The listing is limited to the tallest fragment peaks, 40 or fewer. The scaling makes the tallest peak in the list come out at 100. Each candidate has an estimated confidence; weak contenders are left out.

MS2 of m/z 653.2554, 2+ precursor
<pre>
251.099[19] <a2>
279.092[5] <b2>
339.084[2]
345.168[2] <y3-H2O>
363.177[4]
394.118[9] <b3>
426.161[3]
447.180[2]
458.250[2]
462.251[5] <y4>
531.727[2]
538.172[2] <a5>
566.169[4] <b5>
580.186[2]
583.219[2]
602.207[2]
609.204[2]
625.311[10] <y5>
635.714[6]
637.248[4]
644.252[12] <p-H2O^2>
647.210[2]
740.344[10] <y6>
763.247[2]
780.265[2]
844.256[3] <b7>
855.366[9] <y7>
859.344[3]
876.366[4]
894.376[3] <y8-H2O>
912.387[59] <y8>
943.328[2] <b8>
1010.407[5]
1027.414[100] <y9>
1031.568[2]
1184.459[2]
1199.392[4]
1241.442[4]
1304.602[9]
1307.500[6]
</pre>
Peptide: DYDGDDYVSEK (confidence 0.99)
Modifications: none | Molecular formula: C55H76N12O25 | Calculated mass: 1304.5045 Da | Precursor mass error: -6.3 ppm | Share of listed intensity explained: 77% | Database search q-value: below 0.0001 | Protein match: Family A G protein-coupled receptor-like protein (PDIGIT_LOCUS9925, A0A9W4UJG8) | Location: 268-278 | Neutral mass: 1304.496 Da | Order not fixed by the main ion series: D1-Y2, S9-K11

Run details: The sample was taken from Periconia digitata. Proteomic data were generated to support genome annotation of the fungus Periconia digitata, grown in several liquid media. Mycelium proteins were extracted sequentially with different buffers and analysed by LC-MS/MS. Sample conditions: strain: Y3 (CNCM I-4278); material: mycelium. Proteolysis: trypsin. The instrument used was timsTOF Pro.